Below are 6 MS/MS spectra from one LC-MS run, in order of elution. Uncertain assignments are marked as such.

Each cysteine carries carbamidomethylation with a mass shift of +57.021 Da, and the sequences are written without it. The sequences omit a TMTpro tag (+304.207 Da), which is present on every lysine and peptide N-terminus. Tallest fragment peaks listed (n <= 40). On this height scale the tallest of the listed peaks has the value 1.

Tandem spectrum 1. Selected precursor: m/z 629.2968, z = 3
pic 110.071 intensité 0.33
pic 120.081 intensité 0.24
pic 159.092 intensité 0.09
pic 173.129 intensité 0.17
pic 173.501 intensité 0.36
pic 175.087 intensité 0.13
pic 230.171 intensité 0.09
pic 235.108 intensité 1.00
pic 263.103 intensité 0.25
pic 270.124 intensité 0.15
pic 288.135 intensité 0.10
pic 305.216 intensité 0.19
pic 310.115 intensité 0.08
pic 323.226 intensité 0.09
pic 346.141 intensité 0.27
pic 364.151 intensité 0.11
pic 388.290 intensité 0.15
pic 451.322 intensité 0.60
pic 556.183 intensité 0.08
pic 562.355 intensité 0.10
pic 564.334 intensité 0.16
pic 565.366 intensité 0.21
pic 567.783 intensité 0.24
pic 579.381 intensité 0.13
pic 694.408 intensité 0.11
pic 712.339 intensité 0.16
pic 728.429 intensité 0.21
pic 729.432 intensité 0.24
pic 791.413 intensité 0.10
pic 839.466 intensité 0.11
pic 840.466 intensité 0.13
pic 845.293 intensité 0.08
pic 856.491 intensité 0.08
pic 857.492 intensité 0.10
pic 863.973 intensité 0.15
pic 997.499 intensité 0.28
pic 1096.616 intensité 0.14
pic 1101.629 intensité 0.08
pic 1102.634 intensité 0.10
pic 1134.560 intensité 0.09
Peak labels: b4 (791.413), intact tag (305.216)
Putative peptide: ELEDATETADAM[Oxidation]NR
Match probability: 60%

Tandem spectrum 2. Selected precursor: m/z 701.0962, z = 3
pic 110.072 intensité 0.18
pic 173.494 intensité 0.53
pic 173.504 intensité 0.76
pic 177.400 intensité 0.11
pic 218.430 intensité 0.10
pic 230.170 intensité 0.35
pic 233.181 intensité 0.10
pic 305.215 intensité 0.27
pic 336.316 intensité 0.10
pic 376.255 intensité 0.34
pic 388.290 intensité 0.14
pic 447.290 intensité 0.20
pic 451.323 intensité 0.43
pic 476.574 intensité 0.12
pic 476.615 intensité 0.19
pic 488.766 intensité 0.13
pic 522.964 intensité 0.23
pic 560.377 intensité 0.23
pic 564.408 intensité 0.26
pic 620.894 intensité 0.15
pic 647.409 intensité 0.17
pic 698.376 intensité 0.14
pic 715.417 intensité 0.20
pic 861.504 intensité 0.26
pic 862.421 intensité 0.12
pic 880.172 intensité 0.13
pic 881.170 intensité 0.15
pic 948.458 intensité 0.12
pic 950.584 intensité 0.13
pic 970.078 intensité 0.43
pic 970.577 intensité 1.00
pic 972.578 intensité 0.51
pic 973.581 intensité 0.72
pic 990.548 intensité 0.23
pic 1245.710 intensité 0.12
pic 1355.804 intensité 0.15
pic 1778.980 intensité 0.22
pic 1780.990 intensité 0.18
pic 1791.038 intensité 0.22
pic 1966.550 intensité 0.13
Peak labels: y1 +K (451.323), y5(2+) (620.894), y6 +D (1355.804), b1 +A (376.255), b2 +A (447.290), b3 +L (560.377), b4 +S (647.409), b6 +VD (861.504), b7 +E (990.548), intact tag (305.215)
Putative peptide: AALSVDEVEKK
Match probability: 99%

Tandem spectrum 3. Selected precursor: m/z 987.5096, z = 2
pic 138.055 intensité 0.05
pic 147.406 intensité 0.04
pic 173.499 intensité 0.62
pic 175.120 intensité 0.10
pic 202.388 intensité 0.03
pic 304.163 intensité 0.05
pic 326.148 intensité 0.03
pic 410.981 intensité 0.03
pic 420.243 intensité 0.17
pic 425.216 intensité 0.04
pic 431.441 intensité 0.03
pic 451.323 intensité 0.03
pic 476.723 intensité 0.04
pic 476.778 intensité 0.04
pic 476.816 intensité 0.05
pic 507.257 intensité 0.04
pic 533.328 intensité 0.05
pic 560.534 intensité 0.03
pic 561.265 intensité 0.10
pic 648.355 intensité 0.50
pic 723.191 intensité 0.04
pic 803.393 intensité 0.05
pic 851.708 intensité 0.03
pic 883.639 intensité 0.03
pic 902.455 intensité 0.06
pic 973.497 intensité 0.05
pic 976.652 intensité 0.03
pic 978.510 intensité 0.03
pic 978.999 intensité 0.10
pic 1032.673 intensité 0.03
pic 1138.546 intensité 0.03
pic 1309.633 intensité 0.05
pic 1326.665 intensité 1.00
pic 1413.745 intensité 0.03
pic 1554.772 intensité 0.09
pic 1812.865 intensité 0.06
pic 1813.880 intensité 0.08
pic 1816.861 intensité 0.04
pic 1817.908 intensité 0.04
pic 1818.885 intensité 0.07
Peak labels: y1 +R (175.120), y2 +E (304.163), y4 +QE (561.265), y6 +IE (803.393), y7 +V (902.455), y11 (1326.665), y13 +LD (1554.772), b1 +D (420.243), b2 +L (533.328), b3 +D (648.355), b6 +PNN (973.497), y11-NH3 (1309.633), p-H2O(2+) (978.510), p-NH3(2+) (978.999), int PNN (326.148), int PNNV (425.216)
Putative peptide: DLDPNNVVIEQEER
Match probability: 99%

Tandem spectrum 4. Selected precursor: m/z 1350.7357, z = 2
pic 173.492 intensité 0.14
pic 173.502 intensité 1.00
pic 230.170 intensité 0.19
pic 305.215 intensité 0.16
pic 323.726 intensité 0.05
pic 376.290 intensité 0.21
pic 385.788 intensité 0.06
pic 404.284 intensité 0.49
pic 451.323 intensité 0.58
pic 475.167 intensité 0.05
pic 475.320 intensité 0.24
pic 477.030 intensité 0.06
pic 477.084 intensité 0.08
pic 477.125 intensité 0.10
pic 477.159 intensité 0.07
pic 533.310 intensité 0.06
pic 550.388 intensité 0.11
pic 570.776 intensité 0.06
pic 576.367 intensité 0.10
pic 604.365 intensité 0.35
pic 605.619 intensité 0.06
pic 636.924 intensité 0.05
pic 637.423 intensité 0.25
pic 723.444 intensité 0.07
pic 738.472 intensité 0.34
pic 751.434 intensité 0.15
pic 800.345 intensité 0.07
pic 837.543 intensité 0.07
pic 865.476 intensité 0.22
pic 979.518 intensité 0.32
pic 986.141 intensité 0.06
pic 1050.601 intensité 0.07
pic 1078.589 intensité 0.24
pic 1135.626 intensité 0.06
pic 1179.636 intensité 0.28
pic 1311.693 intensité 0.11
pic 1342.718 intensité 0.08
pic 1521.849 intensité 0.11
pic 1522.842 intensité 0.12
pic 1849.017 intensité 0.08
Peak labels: y1 +K (451.323), y2 +V (550.388), y3 +S (637.423), y4 +T (738.472), y5 +V (837.543), y9 (1311.693), y11 +PL (1521.849), b1 +V (404.284), b2 +A (475.320), b3 +E (604.365), b4 +F (751.434), b5 +N (865.476), b6 +N (979.518), b7 +V (1078.589), b8 +T (1179.636), a1 (376.290), a3 (576.367), a4 (723.444), a7 (1050.601), int SEEE (475.167), intact tag (305.215), y11 iso1 (1522.842)
Putative peptide: VAEFNNVTPLSEEEVTSVK
Match probability: 99%

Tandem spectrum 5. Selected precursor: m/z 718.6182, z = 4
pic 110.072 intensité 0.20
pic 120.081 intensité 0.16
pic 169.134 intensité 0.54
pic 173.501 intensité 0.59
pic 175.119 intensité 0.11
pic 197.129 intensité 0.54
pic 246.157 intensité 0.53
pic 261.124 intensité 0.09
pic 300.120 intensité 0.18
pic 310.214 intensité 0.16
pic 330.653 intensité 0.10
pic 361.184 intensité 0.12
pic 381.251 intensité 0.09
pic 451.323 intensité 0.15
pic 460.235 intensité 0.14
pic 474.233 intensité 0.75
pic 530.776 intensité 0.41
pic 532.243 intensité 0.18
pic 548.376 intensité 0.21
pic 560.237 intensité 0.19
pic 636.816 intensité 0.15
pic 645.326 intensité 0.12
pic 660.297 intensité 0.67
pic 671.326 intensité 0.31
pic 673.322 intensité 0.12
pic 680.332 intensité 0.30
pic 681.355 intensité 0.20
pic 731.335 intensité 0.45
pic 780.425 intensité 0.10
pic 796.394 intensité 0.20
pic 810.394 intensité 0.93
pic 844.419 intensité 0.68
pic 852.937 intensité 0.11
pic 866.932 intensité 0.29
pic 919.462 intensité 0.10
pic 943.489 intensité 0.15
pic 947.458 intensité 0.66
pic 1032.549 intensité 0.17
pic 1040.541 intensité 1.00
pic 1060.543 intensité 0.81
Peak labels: y1 +R (175.119), y2 +A (246.157), y3 +D (361.184), y6 +PSD (660.297), y6(2+) (330.653), y7 +A (731.335), y8 +I (844.419), y9 +V (943.489), y10 +P (1040.541), b3 +FND (681.355), b4 +E (810.394), b5 +H (947.458), b5(2+) (474.233), b6 +I (1060.543), b6(2+) (530.776), b8(2+) +PD (636.816), b9(2+) +S (680.332), b12(2+) +PYL (866.932), b9-H2O(2+) (671.326), a5 (919.462), a6 (1032.549), int VP-CO (169.134), int VP (197.129), int PY (261.124), int PDS (300.120), int LVP (310.214), int PVIA (381.251), int PDSPY (560.237), int PDSPYL (673.322), immonium H (110.072), immonium F (120.081)
Putative peptide: FNDEHIPDSPYLVPVIAPSDDAR
Match probability: 99%

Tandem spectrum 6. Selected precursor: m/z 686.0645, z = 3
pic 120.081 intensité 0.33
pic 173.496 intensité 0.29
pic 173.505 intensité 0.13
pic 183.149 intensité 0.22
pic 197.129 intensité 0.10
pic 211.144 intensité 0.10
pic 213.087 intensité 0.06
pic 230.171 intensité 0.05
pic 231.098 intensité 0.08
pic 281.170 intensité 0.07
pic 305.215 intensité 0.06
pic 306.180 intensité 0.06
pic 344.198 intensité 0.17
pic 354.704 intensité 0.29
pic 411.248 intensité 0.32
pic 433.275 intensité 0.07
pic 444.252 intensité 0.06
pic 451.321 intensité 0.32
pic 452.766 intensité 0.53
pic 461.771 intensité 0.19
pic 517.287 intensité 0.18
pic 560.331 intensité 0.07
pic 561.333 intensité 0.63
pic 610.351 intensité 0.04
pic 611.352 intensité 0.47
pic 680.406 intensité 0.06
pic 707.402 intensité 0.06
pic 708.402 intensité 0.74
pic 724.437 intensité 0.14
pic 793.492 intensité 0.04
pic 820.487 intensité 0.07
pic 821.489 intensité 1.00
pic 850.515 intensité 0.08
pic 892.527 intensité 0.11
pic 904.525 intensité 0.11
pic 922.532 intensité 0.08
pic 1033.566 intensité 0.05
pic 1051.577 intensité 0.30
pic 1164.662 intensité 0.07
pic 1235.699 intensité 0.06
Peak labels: y1 +K (451.321), y2 +C (611.352), y2(2+) (306.180), y3 +L (724.437), y4(2+) +P (411.248), y5 +A (892.527), b2 +GA (433.275), b3 +Q (561.333), b4 +F (708.402), b5 +L (821.489), b6 +T (922.532), b7 +E (1051.577), b8 +L (1164.662), b9 +A (1235.699), b6-H2O (904.525), b7-H2O (1033.566), a4 (680.406), a5 (793.492), int PL-CO (183.149), int PL (211.144), int TE-H2O (213.087), int TE (231.098), immonium F (120.081), intact tag (305.215)
Putative peptide: GAQFLTELAPLCK
Match probability: 99%

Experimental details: The sample material stems from Mus musculus. Digested with trypsin. How were the spectra acquired? On Orbitrap Fusion, using HCD.